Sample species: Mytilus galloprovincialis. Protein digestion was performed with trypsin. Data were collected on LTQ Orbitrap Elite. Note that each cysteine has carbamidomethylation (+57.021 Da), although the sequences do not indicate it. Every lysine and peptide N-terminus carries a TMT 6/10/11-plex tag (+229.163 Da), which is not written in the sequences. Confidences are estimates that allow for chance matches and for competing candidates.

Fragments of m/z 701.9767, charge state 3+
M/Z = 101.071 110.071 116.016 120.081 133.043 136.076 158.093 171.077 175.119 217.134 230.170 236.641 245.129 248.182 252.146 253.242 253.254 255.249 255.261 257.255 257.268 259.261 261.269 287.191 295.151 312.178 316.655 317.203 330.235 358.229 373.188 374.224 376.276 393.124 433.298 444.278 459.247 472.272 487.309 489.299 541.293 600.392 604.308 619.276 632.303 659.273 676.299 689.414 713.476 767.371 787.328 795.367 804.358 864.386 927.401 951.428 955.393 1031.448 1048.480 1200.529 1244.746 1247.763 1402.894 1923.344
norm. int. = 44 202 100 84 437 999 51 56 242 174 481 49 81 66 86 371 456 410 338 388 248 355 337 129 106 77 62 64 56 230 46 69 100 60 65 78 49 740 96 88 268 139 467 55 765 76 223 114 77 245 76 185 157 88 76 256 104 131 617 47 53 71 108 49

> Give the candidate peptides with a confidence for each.
- GANCYCTPFQGCFHR (high)

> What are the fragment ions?
101.07 imm Q
110.07 imm H
120.08 imm F
133.04 imm C(cam)
136.08 imm Y
158.09 y1-NH3
175.12 y1
217.13 PF-CO internal
230.17 tag ion
245.13 PF internal
287.19 b1
295.15 y2-NH3
312.18 y2
330.24 a2
358.23 b2
373.19 PFQ internal
444.28 a3
459.25 y3
472.27 b3
604.31 a4
619.28 y4
632.30 b4
659.27 y5-NH3
676.30 y5
767.37 a5
787.33 y6-NH3
795.37 b5
804.36 y6
927.40 a6
951.43 y7
955.39 b6
1031.45 y8-NH3
1048.48 y8

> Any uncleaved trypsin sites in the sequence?
It has none.

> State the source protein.
Fibronectin type-III domain-containing protein (MGAL_10B086649, A0A8B6EYU0), residues 723 to 737 (shared; other genes: 2).

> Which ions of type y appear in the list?
y1, y2, y3, y4, y5, y6, y7 and y8.